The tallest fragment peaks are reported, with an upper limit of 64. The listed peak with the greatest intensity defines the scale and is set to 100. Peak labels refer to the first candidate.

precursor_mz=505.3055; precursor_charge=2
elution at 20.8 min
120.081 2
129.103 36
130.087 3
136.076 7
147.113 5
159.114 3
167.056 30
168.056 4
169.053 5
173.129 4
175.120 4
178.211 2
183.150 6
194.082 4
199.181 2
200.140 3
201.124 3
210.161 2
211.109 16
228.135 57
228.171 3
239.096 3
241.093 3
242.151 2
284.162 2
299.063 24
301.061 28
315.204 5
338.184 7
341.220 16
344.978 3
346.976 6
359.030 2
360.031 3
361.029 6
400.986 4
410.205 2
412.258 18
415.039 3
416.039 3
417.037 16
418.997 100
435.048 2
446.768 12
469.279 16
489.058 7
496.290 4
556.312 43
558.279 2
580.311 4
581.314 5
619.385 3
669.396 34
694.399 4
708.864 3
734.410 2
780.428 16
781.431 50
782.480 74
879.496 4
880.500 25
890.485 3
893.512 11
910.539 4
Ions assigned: y1 +K at 147.113, y3 +PA at 315.204, y4 +P at 412.258, y5 +G at 469.279, y6 +S at 556.312, y7 +I at 669.396, y8 +L at 782.480, y9 +Q at 910.539, b2 +VQ at 228.135, b3 +L at 341.220, y1-18 at 129.103, y1-17 at 130.087, y2-17 at 201.124, y9-17 at 893.512, y9-18^2 at 446.768, b2-17 at 211.109, a2 at 200.140, internal-QL at 242.151
Proposed peptide: VQLISGPPAK
Assignment confidence: almost certain
Mods: none | Error: -0.3 ppm | Intensity explained: 46% | Bond coverage: 8 of 9 | Species: Homo sapiens | Neutral mass: 1008.596 Da

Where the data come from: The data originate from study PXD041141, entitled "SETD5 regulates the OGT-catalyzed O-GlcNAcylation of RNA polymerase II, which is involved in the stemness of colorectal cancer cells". The biological material was derived from Homo sapiens. The sample: material: cells; genotype: overexpression of Flag-tagged SETD5 and OGT; treatment: Thiamet-G (OGA inhibitor); extract: anti-FLAG immunoprecipitation, SETD5 gel band in-gel tryptic digest. Proteins were proteolysed with trypsin. Acquisition: HCD on Orbitrap Fusion Lumos.